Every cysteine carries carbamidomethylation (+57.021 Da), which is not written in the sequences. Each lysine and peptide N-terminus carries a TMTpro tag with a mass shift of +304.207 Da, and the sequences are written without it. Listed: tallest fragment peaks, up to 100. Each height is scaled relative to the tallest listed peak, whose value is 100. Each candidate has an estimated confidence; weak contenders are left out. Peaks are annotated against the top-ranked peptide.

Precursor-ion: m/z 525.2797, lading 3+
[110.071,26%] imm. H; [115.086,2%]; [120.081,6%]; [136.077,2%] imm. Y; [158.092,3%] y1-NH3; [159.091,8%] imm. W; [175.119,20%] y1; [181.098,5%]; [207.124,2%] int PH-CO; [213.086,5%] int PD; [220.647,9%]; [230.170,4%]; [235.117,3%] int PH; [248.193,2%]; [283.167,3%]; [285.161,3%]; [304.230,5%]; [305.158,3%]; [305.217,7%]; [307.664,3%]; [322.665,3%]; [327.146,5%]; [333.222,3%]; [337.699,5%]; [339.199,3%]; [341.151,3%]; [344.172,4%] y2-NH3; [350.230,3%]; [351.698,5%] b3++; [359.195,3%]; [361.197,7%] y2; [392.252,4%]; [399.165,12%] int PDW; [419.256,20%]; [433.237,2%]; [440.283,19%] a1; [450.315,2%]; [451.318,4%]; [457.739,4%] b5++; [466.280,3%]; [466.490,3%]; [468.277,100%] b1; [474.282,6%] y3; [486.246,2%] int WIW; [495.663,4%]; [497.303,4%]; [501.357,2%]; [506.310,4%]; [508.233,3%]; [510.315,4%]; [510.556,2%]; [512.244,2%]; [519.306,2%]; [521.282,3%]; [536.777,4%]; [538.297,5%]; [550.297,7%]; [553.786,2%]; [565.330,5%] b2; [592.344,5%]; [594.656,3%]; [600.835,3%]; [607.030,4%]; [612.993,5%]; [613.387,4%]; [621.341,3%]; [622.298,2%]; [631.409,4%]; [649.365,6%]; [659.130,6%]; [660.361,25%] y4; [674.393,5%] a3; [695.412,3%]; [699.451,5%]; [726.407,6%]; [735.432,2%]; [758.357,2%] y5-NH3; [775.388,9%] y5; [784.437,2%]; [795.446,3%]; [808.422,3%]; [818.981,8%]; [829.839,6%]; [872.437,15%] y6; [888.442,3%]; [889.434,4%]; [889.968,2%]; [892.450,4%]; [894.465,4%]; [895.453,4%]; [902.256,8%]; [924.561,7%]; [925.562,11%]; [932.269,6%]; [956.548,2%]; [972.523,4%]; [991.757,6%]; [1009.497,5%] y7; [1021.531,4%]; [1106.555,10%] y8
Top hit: YPHPDWIWR, firm, 99%
Chemical formula: C71[13C]7H105N17[15N]2O16; Theoretical neutral mass: 1572.8162 Da; Precursor mass error: +0.7 ppm; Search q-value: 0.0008; Protein's organism: Homo sapiens; Neutral mass: 1572.817 Da

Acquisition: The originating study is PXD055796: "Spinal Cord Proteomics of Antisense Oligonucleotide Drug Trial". This one is from Homo sapiens. Proteins were proteolysed with trypsin. Fragmentation: HCD; instrument: Orbitrap Astral.